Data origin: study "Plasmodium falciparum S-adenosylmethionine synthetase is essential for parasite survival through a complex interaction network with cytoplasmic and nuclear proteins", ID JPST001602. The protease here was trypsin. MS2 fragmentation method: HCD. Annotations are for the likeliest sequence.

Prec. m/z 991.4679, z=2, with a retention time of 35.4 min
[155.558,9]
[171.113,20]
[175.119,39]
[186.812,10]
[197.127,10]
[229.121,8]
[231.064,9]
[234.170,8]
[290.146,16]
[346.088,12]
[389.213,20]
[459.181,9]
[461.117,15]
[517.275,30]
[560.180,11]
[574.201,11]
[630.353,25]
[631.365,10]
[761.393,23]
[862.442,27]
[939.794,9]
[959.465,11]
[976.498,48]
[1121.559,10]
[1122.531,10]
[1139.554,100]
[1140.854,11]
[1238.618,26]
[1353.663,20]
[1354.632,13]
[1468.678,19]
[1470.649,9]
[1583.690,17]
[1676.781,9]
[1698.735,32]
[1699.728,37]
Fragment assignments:
  175.119 y1 +R
  290.146 y2 +D
  389.213 y3 +V
  517.275 y4 +Q
  630.353 y5 +L
  761.393 y6 +M
  862.442 y7 +T
  976.498 y8 +N
  1139.554 y9 +Y
  1238.618 y10 +V
  1353.663 y11 +D
  1468.678 y12 +D
  1583.690 y13 +D
  1698.735 y14 +D
  171.113 b2 +GI
  959.465 y8-NH3
  1121.559 y9-H2O
  1122.531 y9-NH3
  229.121 int ID
  346.088 int DDD
  461.117 int DDDD
  1699.728 y14 M+1
Shortlist:
#1 GIIDDDDVYNTMLQVDR | 99%
Modified residues: none
Elemental formula: C83H132N22O32S
Calculated monoisotopic mass: 1980.9099 Da
Precursor error: +5.7 ppm
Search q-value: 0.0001